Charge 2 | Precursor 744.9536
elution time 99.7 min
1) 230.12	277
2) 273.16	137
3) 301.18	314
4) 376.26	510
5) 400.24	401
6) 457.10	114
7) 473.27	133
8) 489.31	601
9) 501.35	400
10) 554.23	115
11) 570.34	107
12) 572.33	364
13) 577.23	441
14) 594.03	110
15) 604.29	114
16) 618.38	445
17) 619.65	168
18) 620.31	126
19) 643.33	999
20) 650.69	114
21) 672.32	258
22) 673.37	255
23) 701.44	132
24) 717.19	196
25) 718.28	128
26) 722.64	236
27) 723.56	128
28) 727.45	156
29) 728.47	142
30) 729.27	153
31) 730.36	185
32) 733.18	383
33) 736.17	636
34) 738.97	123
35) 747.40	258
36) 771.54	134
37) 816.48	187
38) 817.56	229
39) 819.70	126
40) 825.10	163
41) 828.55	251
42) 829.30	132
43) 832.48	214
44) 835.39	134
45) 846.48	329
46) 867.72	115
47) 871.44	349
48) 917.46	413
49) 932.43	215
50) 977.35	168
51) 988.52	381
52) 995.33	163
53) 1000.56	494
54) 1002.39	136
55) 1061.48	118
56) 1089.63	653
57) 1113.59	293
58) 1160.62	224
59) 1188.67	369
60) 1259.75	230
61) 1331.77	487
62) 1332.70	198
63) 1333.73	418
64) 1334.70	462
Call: [+229.1629]-VATAADLELK[+229.1629], probability 98%
Modifications: a TMT 6/10/11-plex tag on the N-terminus and a TMT 6/10/11-plex tag on K10
Elemental formula: C61[13C]8H119N13[15N]2O20
Calculated mass: 1487.8965 Da
Precursor error: -2.6 ppm
Explained intensity: 48%
Backbone bonds with an ion: 8 of 9
Protein: Proteasome adapter and scaffold protein ECM29 (ECPAS, Q5VYK3)
Position in protein: 276-285
Precursor neutral mass: 1487.893 Da
Termini: one end was not made by the enzyme
Residues the ladder does not order: D6-L7
Interpreted peaks: b5 at 643.33, y8 at 1089.63, prec-H2O^2+ at 736.17, y2 at 489.31, y1 at 376.26, b8 at 1000.56, y3 at 618.38, y6 at 917.46, b2 at 400.24, b3 at 501.35, y7 at 988.52, b4 at 572.33, b7 at 871.44, y5 at 846.48, a1 at 301.18, b9 at 1113.59, y9 at 1160.62, a6 at 730.36, a3 at 473.27, b4-H2O at 554.23

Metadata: The sample derives from Homo sapiens. Cleavage enzyme: trypsin. Note that the data were acquired on Orbitrap Fusion with CID fragmentation. Fragment m/z values are accurate only to about 0.5.